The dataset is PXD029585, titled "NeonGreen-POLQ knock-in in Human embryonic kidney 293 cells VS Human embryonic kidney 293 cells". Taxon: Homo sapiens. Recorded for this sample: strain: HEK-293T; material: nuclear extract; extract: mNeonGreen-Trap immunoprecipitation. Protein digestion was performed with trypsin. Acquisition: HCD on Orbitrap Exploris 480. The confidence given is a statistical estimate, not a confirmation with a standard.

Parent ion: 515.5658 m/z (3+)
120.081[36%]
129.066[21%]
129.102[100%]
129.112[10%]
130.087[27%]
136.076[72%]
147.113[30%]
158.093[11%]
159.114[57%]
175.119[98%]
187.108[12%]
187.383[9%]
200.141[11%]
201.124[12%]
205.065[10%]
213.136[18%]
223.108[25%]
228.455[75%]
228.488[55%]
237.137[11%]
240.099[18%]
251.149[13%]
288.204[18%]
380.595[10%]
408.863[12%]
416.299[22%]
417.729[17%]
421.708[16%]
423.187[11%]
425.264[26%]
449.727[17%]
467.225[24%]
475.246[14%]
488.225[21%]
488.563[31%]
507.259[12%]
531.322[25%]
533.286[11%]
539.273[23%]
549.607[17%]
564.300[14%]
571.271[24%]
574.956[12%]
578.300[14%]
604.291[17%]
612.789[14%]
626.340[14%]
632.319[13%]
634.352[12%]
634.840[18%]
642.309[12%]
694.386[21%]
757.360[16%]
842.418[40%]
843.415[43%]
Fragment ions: 175.119 y1, 288.204 y2, 416.299 y3, 531.322 y4, 694.386 y5, 449.727 y7++, 571.271 y10++, 158.093 y1-NH3, 200.141 y3-NH3++, 417.729 y7-CH4SO++, 539.273 y10-CH4SO++, 240.099 b2-NH3, 129.112 Imm-R, 136.076 Imm-Y
Candidate peptides:
  QQM[+15.9949]GADGM[+15.9949]YDKLR: 0.99
PTMs: oxidation on M3 and oxidation on M8 | Monoisotopic mass: 1543.6759 Da | Bond coverage: 7 of 12 | Precursor neutral mass: 1543.676 Da | Order taken from the database: Q1-M3, G4-D6, G7-M8